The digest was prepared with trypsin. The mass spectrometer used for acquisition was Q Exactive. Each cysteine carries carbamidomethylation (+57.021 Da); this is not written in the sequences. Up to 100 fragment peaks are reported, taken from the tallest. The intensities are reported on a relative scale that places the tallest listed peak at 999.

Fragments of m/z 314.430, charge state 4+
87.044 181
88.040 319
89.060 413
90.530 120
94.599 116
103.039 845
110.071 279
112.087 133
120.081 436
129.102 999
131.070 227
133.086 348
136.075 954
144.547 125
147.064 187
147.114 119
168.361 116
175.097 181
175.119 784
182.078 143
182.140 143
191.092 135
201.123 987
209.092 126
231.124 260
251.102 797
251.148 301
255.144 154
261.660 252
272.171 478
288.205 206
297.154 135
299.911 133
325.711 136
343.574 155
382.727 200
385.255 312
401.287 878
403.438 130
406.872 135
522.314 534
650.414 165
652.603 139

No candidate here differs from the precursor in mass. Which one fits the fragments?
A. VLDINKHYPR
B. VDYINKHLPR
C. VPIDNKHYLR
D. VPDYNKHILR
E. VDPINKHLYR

The peptide is VDYINKHLPR (B). The number of matched b and y ions is 2 for A, 8 for B, 2 for C, 3 for D and 1 for E.

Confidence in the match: 99%
Labelled peaks: y1 175.119, y2 272.171, y3 385.255, y4 522.314, y4++ 261.660, y5 650.414, y5++ 325.711, y6++ 382.727, y2-NH3 255.144, Imm-D 88.040, Imm-H 110.071, Imm-R-NH3 112.087, Imm-Y 136.075